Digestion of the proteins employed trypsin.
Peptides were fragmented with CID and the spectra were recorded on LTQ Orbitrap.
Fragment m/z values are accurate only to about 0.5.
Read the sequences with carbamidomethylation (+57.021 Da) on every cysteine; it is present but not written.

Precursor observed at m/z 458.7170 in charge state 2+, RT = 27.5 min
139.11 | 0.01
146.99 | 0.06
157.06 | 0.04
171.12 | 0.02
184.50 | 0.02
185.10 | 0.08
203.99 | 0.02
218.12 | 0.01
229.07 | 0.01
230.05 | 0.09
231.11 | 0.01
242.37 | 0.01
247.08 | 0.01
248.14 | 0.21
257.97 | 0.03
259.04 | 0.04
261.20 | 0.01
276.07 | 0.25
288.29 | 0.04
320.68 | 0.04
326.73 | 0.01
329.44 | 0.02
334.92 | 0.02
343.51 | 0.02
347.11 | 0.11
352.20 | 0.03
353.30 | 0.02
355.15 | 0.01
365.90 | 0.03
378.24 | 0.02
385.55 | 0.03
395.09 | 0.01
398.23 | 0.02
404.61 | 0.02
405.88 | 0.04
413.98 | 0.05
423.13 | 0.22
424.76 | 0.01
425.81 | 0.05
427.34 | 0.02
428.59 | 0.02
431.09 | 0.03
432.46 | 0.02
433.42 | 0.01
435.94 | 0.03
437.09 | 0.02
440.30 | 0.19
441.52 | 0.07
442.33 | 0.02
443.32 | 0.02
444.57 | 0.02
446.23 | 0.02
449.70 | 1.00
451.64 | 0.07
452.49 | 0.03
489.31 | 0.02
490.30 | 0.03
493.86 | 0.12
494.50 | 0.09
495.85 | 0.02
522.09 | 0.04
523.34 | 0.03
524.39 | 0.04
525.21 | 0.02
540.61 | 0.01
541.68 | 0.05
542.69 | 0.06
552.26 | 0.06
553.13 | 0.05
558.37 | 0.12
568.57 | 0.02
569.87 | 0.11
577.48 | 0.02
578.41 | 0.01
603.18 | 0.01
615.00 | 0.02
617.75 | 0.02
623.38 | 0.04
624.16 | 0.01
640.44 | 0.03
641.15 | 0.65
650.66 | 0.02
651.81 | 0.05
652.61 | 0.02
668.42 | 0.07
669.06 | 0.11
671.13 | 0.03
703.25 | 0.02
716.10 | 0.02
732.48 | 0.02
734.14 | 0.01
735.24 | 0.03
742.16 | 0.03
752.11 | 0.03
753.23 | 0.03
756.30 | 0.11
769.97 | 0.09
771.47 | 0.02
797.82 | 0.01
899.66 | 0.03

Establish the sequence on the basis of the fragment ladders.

In neutral form, the 2+ precursor at m/z 458.7170 has a mass of 915.419 Da.

y series from the C-terminal end, starting value H2O + H+ (19.018):
y1 146.99: +127.97 = K/Q
y2 248.14: +101.15 = T
y3 347.11: +98.97 = V
y5 641.15: +294.04 = a gap consistent with F + F, or F + M(+15.99), or M + Y, or M(+15.99) + M(+15.99)
y6 756.30: +115.15 = D
What is left from the last y ion to MH+: 160.13 = C(+57.02)

Start at 1.007 (a proton) and follow the b series from the N-terminus:
b2 276.07: +275.06 = a gap consistent with C(+57.02) + D, or F + K/Q, or K/Q + M(+15.99)
b3 423.13: +147.06 = F
b4 569.87: +146.74 = F
b5 669.06: +99.19 = V
b6 769.97: +100.91 = T
Step from the last b ion to MH+ less water: 128.45 = K/Q

Result: CDFFVTK, 915.416 Da (calculated). Caveat: nothing in these steps tells K from Q.

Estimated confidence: firm, 99%
Peaks accounted for: 146.99 y1 | 230.05 y2-H2O | 248.14 y2 | 257.97 b2-H2O | 276.07 b2 | 347.11 y3 | 423.13 b3 | 449.70 precursor-H2O 2+ | 569.87 b4 | 641.15 y5 | 669.06 b5 | 752.11 b6-H2O | 756.30 y6 | 769.97 b6